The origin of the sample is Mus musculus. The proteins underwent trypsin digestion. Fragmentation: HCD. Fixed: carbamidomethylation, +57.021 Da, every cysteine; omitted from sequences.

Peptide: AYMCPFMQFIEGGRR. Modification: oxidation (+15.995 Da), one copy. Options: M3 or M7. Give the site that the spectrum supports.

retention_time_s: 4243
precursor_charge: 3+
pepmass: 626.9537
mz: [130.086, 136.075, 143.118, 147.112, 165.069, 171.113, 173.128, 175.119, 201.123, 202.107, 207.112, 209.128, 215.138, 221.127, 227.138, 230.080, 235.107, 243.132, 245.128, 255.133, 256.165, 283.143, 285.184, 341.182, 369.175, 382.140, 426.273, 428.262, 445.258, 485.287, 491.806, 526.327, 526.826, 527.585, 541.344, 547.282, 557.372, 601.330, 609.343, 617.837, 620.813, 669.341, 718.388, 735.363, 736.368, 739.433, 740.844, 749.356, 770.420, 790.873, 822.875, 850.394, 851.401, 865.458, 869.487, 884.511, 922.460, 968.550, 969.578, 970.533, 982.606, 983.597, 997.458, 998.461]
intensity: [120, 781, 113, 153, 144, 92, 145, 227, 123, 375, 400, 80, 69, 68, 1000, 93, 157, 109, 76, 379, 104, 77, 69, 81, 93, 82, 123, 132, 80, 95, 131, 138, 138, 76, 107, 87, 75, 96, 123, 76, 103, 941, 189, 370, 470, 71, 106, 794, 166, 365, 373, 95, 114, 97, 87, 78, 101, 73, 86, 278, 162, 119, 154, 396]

Modification at M3 explains y10²⁺ at 620.813, y11²⁺ at 669.341 and y12²⁺ at 749.356; modification at M7 does not. The position is M3, as in AYM(ox)CPFMQFIEGGRR.

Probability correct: 99%
Peak labels: 175.119 y1, 445.258 y4, 547.282 y9²⁺, 620.813 y10²⁺, 669.341 y11²⁺, 749.356 y12²⁺, 822.875 y13²⁺, 235.107 b2, 382.140 b3, 740.844 y12-NH3²⁺, 790.873 y13-CH4SO²⁺, 207.112 a2, 136.075 Imm-Y